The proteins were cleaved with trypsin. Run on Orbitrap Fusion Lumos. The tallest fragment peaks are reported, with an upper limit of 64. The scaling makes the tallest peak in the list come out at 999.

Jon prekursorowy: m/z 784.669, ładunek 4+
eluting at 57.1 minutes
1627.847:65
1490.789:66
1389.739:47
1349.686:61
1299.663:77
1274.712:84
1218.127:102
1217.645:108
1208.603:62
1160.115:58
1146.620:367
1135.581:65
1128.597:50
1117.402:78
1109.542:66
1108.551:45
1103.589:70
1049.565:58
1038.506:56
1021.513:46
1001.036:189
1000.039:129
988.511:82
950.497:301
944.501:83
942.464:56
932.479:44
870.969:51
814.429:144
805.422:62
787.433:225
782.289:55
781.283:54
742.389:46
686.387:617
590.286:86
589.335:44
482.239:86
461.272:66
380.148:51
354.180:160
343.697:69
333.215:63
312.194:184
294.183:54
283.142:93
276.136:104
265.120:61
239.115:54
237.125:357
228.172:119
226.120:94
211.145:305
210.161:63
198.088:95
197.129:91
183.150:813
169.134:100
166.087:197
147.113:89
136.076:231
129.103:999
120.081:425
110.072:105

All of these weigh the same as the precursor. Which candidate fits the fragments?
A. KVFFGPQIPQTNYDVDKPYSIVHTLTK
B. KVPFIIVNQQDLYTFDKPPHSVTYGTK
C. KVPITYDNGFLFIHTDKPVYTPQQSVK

C
Ion matches (b and y): 2 for A, 3 for B and 23 for C.

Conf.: confident, 99%
Peak labels: 147.113 (y1), 333.215 (y3), 461.272 (y4), 589.335 (y5), 686.387 (y6), 343.697 (y6^2), 787.433 (y7), 950.497 (y8), 1049.565 (y9), 1146.620 (y10), 1274.712 (y11), 1389.739 (y12), 1490.789 (y13), 1627.847 (y14), 814.429 (y14^2), 870.969 (y15^2), 944.501 (y16^2), 1001.036 (y17^2), 1160.115 (y20^2), 1349.686 (y23^2), 228.172 (b2), 988.511 (b9), 1135.581 (b10), 129.103 (y1-18), 932.479 (y8-18), 1128.597 (y10-18), 805.422 (y14-18^2), 210.161 (b2-18), 211.145 (b2-17), 169.134 (VP-28 internal), 197.129 (VP internal), 226.120 (PQ internal), 237.125 (TY-28 internal), 239.115 (HT internal), 265.120 (TY internal), 294.183 (PIT-18 internal), 312.194 (PIT internal), 354.180 (PQQ internal), 380.148 (TYD internal), 482.239 (HTDK internal), 590.286 (PITYD internal), 110.072 (immonium H), 120.081 (immonium F), 136.076 (immonium Y)